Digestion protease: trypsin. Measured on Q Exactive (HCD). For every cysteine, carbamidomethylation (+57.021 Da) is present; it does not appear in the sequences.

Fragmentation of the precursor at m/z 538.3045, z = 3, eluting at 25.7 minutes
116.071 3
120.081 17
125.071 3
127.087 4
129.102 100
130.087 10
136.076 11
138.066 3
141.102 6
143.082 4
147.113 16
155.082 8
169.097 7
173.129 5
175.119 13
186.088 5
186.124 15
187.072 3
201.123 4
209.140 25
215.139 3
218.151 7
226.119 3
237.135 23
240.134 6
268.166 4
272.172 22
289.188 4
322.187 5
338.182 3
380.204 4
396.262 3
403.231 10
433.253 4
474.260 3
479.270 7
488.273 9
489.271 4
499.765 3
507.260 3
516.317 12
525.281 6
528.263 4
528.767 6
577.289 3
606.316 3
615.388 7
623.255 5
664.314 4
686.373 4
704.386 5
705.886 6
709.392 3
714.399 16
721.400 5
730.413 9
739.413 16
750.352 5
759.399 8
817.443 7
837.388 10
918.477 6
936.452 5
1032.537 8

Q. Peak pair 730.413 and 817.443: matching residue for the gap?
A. The peaks are 87.030 apart, matching serine (S) with residue mass 87.032.

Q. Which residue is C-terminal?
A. Lysine [K].

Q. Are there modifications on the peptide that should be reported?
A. No, there is none to report.

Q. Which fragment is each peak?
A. [(147.113, "y1"), (218.151, "y2"), (289.188, "y3"), (403.231, "y4"), (516.317, "y5"), (615.388, "y6"), (730.413, "y7"), (817.443, "y8"), (1032.537, "y10"), (714.399, "y14++"), (186.124, "b2"), (499.765, "b10++"), (129.102, "y1-H2O"), (130.087, "y1-NH3"), (201.123, "y2-NH3"), (705.886, "y14-NH3++"), (169.097, "b2-NH3"), (226.119, "b3-NH3"), (322.187, "b4-H2O"), (433.253, "b9-H2O++"), (268.166, "int. GPL"), (396.262, "int. KGPL")]

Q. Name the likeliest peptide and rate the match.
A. GKGPLKNTSDVINAAK
Reliability: firm, 99%

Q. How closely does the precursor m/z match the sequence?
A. The theoretical value, m/z 538.3054, yields a relative error of -1.7 ppm.

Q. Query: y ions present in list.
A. y1, y2, y3, y4, y5, y6, y7, y8, y10 and y14.